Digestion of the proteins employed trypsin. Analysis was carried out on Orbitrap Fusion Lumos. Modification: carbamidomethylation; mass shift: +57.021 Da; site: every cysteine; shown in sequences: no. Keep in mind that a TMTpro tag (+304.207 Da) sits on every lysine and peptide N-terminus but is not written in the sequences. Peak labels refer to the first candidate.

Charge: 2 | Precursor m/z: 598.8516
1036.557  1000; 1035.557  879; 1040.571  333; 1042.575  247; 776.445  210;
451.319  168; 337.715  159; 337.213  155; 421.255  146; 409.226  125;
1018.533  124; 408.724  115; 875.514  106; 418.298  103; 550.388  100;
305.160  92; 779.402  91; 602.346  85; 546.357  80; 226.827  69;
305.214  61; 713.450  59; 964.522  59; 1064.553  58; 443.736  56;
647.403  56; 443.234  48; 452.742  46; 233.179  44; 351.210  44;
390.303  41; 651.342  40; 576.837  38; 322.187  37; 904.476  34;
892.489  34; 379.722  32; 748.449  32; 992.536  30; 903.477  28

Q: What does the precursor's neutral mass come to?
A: With 1.00728 as the proton mass, (m/z − 1.00728) × 2 = 1195.689 Da.

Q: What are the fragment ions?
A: y2-NH3 = 305.160; cleaved tag = 305.214; y2 = 322.187; a1 = 390.303; b1 = 418.298; y3 = 421.255; b2 = 546.357; b3 = 647.403; y5 = 651.342; a4 = 748.449; b4 = 776.445; y6 = 779.402; b5 = 875.514

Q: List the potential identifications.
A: IQTEVFR
Reliability: 99%
Also possible: none close